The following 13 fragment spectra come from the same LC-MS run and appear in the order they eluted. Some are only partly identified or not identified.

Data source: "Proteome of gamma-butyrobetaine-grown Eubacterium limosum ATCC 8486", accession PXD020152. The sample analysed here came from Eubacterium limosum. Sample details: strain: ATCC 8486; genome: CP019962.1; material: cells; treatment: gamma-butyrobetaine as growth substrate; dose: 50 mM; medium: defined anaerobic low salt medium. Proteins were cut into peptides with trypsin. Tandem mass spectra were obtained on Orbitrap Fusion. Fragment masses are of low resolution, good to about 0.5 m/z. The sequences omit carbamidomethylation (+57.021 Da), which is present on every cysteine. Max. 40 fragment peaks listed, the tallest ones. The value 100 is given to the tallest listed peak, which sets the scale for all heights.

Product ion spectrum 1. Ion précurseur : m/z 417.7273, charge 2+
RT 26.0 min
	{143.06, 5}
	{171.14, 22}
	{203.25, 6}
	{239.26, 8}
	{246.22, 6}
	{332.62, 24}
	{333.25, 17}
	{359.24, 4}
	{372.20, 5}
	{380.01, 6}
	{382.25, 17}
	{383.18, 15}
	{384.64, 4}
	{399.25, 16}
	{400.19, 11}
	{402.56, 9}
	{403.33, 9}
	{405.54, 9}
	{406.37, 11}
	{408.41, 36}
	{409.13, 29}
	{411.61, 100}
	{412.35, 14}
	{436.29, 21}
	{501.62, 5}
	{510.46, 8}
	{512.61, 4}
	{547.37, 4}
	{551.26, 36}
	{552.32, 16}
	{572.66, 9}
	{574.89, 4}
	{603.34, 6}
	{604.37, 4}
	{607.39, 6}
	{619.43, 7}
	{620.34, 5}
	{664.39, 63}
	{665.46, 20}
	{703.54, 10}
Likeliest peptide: unidentified

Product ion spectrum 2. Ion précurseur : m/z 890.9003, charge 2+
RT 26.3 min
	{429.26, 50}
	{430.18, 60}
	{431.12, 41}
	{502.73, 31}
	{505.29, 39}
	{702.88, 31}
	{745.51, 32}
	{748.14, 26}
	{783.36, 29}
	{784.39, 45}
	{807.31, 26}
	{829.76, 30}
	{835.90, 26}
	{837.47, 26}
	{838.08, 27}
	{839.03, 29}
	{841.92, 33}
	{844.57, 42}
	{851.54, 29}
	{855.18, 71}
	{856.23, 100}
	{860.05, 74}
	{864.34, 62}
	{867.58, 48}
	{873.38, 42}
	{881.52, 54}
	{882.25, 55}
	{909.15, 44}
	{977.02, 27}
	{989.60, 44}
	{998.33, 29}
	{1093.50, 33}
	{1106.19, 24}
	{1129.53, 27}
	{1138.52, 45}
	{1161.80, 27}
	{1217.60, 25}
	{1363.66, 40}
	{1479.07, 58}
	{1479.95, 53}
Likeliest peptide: unidentified

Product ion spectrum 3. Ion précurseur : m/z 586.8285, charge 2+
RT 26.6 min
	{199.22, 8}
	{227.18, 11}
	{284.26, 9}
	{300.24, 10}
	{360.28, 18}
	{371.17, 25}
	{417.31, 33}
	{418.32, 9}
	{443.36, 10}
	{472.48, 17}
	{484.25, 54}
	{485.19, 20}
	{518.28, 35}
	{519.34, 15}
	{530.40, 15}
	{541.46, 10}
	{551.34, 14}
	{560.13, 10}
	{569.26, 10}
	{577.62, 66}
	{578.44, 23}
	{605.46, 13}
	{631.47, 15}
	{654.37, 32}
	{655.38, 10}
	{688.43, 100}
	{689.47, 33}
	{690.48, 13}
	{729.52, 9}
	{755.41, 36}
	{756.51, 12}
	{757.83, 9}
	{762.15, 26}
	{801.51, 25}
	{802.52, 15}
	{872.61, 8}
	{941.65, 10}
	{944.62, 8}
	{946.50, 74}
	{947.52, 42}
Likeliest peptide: DIAAIGITNQR picked at isotope +1
Match confidence: 90%
Peak labels: 300.24 = b3 | 371.17 = b4 | 417.31 = y3 | 418.32 = y3 M+1 | 472.48 = y9 2+ | 484.25 = b5 | 485.19 = b5 M+1 | 518.28 = y4 | 519.34 = y4 M+1 | 541.46 = b6 | 577.62 = precursor-H2O 2+ | 631.47 = y5 | 654.37 = b7 | 655.38 = b7 M+1 | 688.43 = y6 | 689.47 = y6 M+1 | 755.41 = b8 | 756.51 = b8 M+1 | 801.51 = y7 | 802.52 = y7 M+1 | 872.61 = y8

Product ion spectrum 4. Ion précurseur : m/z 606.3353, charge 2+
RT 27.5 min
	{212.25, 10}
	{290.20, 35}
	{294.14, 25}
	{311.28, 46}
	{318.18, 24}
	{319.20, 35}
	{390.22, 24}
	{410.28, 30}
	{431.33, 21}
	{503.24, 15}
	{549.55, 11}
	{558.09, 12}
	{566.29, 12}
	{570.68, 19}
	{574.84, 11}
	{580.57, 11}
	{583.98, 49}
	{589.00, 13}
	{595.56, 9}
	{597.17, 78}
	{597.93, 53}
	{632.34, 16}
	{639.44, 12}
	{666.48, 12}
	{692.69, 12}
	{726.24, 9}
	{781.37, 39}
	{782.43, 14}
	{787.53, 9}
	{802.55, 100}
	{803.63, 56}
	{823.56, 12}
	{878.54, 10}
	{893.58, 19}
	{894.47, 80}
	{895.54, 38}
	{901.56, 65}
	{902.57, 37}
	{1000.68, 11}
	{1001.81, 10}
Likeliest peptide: unidentified

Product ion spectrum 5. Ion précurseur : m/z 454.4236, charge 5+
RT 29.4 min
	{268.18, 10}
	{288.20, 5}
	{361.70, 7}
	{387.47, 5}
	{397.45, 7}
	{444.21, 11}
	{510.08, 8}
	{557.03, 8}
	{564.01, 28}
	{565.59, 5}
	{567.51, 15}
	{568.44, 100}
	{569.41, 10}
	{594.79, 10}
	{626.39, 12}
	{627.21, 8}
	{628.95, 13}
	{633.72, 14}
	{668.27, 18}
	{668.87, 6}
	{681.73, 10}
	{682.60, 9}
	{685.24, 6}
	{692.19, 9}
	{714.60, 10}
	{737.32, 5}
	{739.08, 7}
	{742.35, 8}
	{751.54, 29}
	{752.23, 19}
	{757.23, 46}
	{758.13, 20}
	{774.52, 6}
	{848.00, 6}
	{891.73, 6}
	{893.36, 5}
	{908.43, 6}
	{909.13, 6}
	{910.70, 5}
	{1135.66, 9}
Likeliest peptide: not identified

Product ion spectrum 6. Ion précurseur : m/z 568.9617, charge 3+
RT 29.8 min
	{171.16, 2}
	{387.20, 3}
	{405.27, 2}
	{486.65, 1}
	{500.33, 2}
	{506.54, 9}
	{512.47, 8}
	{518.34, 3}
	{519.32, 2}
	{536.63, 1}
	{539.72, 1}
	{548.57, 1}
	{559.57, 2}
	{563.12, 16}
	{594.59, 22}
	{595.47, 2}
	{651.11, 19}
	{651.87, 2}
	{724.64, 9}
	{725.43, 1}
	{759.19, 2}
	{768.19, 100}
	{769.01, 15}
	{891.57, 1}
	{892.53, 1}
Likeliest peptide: not identified

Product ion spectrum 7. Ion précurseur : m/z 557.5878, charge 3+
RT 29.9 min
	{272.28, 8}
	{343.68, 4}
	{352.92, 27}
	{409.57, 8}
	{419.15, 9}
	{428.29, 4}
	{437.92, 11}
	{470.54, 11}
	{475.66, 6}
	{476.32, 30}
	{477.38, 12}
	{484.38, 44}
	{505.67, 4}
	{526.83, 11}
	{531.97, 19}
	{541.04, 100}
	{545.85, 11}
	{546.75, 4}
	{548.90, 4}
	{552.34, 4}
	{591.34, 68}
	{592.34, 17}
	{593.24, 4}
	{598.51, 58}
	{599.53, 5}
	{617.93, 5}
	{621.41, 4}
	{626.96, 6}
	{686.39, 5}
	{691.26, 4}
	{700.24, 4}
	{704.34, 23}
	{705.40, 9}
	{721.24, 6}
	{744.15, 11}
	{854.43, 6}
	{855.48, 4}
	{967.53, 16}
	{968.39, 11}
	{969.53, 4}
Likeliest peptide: no reliable match

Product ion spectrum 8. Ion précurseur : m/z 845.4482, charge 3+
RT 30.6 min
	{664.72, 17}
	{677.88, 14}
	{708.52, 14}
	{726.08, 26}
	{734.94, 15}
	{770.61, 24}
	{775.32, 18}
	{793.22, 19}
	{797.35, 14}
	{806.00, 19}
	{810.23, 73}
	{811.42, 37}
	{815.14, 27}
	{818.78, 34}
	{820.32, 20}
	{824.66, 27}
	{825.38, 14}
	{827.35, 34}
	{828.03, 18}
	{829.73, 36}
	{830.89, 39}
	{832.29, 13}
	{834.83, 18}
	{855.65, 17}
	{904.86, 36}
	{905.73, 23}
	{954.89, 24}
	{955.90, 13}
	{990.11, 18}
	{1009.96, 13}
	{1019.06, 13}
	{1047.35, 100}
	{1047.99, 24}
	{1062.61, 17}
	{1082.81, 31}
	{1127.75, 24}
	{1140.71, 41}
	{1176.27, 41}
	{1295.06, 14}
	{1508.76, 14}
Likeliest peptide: no confident match

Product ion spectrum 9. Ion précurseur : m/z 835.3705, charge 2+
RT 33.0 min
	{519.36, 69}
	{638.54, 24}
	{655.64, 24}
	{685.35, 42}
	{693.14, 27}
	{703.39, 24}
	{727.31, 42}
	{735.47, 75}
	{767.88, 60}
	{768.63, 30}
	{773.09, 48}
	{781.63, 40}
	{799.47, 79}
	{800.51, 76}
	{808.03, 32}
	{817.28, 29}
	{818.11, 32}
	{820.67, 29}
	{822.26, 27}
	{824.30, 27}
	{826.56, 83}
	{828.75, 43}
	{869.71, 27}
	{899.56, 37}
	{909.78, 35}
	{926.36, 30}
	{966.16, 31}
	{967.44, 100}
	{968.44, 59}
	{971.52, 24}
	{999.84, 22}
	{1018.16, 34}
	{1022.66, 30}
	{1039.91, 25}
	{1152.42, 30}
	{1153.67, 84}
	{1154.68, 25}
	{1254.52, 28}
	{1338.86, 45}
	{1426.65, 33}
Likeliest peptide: unidentified

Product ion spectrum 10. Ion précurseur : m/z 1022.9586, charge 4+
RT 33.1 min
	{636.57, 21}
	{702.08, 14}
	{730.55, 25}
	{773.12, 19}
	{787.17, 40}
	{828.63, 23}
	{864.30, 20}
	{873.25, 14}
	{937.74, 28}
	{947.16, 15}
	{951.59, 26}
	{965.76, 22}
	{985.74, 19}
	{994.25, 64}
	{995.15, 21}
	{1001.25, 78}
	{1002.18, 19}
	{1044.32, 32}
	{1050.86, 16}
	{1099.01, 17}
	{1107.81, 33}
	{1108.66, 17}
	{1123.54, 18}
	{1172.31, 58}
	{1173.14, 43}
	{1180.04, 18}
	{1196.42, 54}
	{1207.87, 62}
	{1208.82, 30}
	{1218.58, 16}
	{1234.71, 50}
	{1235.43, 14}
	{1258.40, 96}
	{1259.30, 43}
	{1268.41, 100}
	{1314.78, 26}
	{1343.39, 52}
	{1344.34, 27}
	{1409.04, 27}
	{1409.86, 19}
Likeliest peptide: not identified

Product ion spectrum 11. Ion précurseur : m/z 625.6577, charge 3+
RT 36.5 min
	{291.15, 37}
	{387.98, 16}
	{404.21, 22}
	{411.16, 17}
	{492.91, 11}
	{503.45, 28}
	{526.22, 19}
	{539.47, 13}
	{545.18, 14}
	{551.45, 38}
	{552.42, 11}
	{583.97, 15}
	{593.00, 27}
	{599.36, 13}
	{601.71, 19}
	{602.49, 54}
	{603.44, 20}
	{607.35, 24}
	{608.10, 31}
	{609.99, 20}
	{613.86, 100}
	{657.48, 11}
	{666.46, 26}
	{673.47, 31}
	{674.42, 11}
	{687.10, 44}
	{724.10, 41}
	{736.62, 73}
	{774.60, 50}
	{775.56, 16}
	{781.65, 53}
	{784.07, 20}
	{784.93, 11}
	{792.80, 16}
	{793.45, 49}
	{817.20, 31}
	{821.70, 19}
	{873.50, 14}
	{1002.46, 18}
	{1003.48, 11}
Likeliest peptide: unknown

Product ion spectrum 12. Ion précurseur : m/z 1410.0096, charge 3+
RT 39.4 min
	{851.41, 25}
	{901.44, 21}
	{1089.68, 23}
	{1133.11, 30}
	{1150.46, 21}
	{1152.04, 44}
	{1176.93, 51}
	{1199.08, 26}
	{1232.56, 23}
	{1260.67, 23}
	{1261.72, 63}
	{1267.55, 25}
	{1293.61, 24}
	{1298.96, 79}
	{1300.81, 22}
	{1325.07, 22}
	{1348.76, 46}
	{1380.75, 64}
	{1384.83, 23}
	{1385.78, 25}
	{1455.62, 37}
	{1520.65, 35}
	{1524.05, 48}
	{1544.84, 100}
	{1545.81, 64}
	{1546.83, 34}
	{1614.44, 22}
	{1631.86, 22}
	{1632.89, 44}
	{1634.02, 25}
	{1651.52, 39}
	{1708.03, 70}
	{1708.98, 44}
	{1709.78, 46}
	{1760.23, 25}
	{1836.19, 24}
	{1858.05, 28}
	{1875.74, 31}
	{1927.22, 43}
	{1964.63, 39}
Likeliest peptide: no reliable match

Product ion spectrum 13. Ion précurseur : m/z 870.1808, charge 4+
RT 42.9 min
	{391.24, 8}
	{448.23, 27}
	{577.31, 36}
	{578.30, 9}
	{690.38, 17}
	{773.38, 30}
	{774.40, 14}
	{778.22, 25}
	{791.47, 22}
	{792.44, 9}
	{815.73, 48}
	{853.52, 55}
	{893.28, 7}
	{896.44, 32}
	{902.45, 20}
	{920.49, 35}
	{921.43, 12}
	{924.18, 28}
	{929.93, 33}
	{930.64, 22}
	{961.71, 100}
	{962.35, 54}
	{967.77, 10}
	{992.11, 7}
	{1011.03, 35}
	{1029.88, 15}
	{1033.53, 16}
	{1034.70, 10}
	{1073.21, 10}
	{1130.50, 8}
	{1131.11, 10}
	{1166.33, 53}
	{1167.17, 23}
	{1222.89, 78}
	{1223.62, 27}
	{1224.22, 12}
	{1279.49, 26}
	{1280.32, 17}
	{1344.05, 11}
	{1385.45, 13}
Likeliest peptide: unknown